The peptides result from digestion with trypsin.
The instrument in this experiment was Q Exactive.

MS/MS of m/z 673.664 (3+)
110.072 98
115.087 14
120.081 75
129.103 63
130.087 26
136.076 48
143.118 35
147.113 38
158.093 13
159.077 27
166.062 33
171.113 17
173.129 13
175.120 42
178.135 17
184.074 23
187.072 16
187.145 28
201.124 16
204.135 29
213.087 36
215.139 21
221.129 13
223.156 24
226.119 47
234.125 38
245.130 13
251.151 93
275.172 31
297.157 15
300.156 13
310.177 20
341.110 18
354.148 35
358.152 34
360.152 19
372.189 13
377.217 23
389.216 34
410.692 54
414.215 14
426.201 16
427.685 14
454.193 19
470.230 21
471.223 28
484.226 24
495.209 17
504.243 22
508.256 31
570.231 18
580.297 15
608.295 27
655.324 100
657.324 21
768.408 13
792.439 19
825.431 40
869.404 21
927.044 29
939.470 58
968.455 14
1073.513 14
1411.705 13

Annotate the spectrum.
y1 at 175.120, y3 at 377.217, y4 at 508.256, y5 at 655.324, y6 at 768.408, y7 at 825.431, y8 at 939.470, y12 at 1411.705, b2 at 251.151, b3 at 414.215, b5 at 608.295, b7++ at 410.692, b8++ at 484.226, y1-NH3 at 158.093, a2 at 223.156, a5 at 580.297, internal GI-CO at 143.118, internal GI at 171.113, internal PD at 213.087, internal HYG at 358.152, internal HYGH at 495.209, immonium H at 110.072, immonium F at 120.081, immonium Y at 136.076

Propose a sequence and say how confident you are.
LHYGHPDFLNGIFMTTR, 0.90

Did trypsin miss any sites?
The peptide contains none.

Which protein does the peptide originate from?
1,3-beta-glucan synthase (do, Q7S0A7), residues 1242 to 1258.